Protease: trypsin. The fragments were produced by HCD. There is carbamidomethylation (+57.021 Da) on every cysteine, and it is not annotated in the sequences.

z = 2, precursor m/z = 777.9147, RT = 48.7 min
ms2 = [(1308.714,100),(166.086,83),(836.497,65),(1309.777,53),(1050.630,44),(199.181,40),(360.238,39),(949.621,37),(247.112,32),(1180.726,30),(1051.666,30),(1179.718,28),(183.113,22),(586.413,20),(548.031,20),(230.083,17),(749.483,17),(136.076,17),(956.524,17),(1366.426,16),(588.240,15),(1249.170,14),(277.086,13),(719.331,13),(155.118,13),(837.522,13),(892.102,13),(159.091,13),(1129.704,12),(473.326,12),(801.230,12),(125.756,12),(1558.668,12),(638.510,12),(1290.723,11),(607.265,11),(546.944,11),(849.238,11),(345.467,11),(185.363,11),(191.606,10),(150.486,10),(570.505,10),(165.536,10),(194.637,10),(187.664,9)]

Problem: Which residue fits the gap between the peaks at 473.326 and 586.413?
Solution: A gap of 113.087 fits leucine or isoleucine (L/I), residue mass 113.084.

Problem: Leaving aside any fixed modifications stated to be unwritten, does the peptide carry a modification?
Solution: Yes, this peptide carries oxidation on M2.

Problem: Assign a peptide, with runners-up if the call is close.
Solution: VM(+15.99)EETLSYLLGRK 0.99

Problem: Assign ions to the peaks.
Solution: 136.076 is imm. Y, 183.113 is b2-CH4SO, 247.112 is b2, 360.238 is y3, 473.326 is y4, 586.413 is y5, 588.240 is b5-H2O, 719.331 is b6, 836.497 is y7, 1050.630 is y9, 1290.723 is y11-H2O, 1308.714 is y11

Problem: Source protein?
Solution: Arginase-1 (ARG1, P05089), residues 211 to 223.

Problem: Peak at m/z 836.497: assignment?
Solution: m/z 836.497 is identified as y7, representing the last 7 residues (SYLLGRK), charge 1+.